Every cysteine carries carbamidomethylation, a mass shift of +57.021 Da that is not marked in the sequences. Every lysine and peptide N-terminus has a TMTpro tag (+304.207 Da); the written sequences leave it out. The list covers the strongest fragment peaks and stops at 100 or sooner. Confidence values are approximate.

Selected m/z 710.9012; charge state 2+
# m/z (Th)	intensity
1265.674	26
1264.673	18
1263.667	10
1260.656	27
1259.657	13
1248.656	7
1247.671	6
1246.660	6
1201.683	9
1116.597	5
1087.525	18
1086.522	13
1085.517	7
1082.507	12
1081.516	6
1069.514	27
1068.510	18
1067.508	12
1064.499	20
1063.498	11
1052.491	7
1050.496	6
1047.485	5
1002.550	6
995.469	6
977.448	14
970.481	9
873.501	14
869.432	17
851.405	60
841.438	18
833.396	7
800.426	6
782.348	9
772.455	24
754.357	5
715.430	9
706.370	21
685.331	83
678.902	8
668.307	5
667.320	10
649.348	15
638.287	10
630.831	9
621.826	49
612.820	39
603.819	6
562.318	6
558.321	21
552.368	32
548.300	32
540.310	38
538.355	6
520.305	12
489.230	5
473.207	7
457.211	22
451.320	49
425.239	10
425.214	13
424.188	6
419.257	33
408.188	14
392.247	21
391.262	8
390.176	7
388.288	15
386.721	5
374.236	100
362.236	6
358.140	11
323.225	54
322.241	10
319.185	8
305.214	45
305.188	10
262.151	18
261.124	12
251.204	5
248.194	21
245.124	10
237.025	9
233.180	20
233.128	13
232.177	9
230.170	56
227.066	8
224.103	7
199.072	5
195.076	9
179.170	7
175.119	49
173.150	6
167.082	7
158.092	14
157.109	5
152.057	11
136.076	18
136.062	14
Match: NETGYTK, 99%
Matched intensity: 21% | Backbone bonds with an ion: 6 of 6 | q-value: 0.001 | Taxon: Mus musculus | Neutral mass: 1419.788 Da | Stretches of unproven order: none
Peak annotations:
y1: 451.320
y2: 552.368
y3: 715.430
y4: 772.455
y5: 873.501
y6: 1002.550
b1: 419.257
b2: 548.300
b3: 649.348
b4: 706.370
b5: 869.432
b6: 970.481
a1: 391.262
a2: 520.305
a5: 841.438
imm Y: 136.076
tag ion: 305.214

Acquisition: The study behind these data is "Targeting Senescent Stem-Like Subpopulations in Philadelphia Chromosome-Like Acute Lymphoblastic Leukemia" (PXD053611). Sampled organism(s): Mus musculus. Recorded for this sample: run type: fraction series; material: leukemia cells from xenograft; health: CRLF2-rearranged Ph-like B-cell acute lymphoblastic leukemia; treatment: ruxolitinib in vivo; extract: TiO2 phosphopeptide enrichment; mixed channels: ruxolitinib 0, 3, 7, 28, 56 days in two xenograft models; fraction: 19. Digestion was done with trypsin. The measurements used Q Exactive HF as the mass spectrometer and HCD for fragmentation.